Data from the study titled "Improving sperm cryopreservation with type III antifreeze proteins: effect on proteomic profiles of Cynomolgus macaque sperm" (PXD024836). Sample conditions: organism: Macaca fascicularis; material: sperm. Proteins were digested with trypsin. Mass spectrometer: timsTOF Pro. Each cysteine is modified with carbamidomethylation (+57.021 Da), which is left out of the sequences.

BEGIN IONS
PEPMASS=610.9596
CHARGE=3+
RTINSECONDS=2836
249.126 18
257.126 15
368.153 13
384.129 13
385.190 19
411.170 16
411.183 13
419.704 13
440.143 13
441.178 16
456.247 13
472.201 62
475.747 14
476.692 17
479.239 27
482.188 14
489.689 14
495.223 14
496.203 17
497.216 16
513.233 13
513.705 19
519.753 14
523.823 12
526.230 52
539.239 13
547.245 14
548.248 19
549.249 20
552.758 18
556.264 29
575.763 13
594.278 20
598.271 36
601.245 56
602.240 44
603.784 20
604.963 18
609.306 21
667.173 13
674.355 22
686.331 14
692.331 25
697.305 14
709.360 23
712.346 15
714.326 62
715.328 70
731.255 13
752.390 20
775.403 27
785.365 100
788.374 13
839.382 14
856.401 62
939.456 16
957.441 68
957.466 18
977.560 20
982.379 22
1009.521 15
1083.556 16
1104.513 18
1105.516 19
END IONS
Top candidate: QQQQLTFTAALEHCR (99%)
Modifications: only the fixed ones; Formula: C77H123N25O25S; Theoretical neutral mass: 1829.8843 Da; Precursor error: -14.9 ppm; Share of listed intensity explained: 49%; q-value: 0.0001; Specificity: one end was not made by the enzyme
Ion assignments:
  785.365 y6
  715.328 y12-NH3++
  714.326 y5
  472.201 y3
  856.401 y7
  601.245 y4
  479.239 y8++
  709.360 b6-H2O
  609.306 b5-NH3
  594.278 y10-H2O++
  1105.516 y9 M+1
  385.190 b3
  1104.513 y9
  604.963 precursor-H2O+++
  957.466 y8
  552.758 y9++
  496.203 b4-NH3
  939.456 y8-H2O
  257.126 b2
  697.305 y5-NH3
  839.382 y7-NH3
  495.223 b4-H2O
  513.233 b4
  368.153 b3-NH3
  419.704 y7-H2O++